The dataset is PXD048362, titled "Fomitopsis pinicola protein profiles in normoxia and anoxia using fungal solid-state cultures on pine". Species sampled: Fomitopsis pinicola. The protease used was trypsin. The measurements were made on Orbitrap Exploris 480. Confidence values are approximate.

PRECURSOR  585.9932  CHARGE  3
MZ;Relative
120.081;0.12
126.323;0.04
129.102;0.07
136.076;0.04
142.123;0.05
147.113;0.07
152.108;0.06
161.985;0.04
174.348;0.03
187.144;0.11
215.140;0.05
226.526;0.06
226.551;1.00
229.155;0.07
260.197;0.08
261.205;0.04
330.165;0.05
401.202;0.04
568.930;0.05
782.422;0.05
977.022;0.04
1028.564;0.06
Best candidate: LTTDLAIFVHNVGDLK - high
Mods: none
Chemical formula: C80H130N20O24
Theoretical neutral mass: 1754.9567 Da
Error: +0.6 ppm
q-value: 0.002
Protein match: Uncharacterized protein (FOMPIDRAFT_1118373, S8EBX1)
Position in protein: 147-162
Peak labels: 147.113 is y1, 260.197 is y2, 782.422 is y7, 1028.564 is y9, 215.140 is b2, 129.102 is y1-H2O, 187.144 is a2, 330.165 is internal-TDL, 401.202 is internal-TDLA, 120.081 is imm(F)